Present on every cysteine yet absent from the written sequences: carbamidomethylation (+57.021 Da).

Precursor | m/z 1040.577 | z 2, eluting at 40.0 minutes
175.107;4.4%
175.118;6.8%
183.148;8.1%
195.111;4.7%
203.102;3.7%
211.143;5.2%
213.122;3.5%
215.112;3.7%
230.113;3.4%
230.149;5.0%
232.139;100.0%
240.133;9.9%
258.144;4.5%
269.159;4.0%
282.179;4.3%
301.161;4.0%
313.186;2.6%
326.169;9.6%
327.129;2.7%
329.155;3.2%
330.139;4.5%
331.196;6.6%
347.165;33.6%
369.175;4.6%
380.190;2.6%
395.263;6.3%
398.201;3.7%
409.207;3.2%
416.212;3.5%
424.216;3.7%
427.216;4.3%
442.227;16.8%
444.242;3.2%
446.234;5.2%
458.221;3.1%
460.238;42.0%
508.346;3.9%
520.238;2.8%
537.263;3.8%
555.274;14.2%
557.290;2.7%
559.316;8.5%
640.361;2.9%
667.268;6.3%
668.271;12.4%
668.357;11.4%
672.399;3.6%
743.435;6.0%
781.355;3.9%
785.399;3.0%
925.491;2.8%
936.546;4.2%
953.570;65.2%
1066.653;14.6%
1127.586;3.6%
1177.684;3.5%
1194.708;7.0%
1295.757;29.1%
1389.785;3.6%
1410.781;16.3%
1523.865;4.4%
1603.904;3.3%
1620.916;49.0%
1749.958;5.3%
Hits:
- TTKEPIDTQIPLAILVN[+0.9840]GR: almost certain
Formula: C92H158N24O30
Cleavages seen: 16 of 18
Source protein: Carboxyl-terminal processing peptidase-3 (Fjoh_0972, A5FLB4)
Protein positions: 268-286
Protein's organism: Flavobacterium johnsoniae
Order taken from the database: P11-L12
Annotated peaks: [(175.11, "a2"), (175.12, "y1"), (183.15, "int PI-CO"), (203.10, "b2"), (211.14, "int PI"), (215.11, "y2-NH3"), (230.11, "int TQ"), (230.15, "int TK"), (232.14, "y2"), (240.13, "int KE-H2O"), (258.14, "int KE"), (282.18, "int PLA"), (313.19, "b3-H2O"), (326.17, "int PID"), (329.16, "y3-H2O"), (330.14, "y3-NH3"), (331.20, "b3"), (347.17, "y3"), (395.26, "int IPLA"), (427.22, "int PIDT"), (442.23, "b4-H2O"), (446.23, "y4"), (458.22, "int IDTQ"), (460.24, "b4"), (508.35, "int PLAIL"), (555.27, "int PIDTQ"), (557.29, "b5"), (559.32, "y5"), (668.36, "int PIDTQI"), (672.40, "y6"), (743.44, "y7"), (785.40, "b7"), (936.55, "y9-NH3"), (953.57, "y9"), (1066.65, "y10"), (1127.59, "b10"), (1177.68, "y11-NH3"), (1194.71, "y11"), (1295.76, "y12"), (1410.78, "y13"), (1523.87, "y14"), (1603.90, "y15-NH3"), (1620.92, "y15"), (1749.96, "y16")]

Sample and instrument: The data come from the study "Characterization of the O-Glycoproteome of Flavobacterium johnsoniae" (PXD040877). The sample was obtained from Flavobacterium johnsoniae UW101. Recorded for this sample: strain: UW101; material: soluble fraction; extract: SDS-PAGE gel bands, trypsin digest. Protease used: trypsin. Source instrument: Orbitrap Fusion Lumos.